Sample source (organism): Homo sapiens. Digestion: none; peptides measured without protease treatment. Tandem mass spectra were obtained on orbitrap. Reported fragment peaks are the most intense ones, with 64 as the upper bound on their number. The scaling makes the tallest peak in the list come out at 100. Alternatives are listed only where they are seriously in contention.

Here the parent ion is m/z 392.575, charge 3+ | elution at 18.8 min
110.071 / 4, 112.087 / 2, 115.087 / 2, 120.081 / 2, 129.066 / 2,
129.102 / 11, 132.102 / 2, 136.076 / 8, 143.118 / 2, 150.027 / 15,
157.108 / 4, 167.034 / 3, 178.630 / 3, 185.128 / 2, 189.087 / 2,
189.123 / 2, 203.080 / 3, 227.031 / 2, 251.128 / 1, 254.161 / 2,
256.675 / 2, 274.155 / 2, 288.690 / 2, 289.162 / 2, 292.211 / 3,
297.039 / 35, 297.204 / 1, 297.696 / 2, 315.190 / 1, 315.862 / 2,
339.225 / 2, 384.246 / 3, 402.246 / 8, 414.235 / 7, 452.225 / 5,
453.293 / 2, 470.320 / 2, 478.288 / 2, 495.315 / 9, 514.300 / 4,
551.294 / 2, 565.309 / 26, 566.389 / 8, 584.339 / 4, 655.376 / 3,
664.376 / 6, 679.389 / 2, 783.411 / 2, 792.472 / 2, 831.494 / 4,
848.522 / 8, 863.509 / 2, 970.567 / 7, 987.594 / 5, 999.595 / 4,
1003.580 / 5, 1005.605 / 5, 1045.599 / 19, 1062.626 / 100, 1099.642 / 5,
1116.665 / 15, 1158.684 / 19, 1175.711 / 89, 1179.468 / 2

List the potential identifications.
RRAKVYGRGL
Certainty: firm

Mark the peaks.
112.087 immonium R-NH3
132.102 y1
136.076 immonium Y
157.108 b2++
189.123 y2
256.675 b4++
297.204 b5-H2O++
297.696 b5-NH3++
384.246 b3
402.246 y4
495.315 b4-NH3
514.300 b9-NH3++
565.309 y5
664.376 y6
792.472 y7
831.494 b7
863.509 y8
970.567 b8-NH3
987.594 b8
1175.711 parent

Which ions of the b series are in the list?
b2, b3, b4, b7 and b8.

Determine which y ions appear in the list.
y1, y2, y4, y5, y6, y7 and y8.

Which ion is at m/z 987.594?
Assignment for m/z 987.594: b8, i.e. the first 8 residues (RRAKVYGR), charge 1+.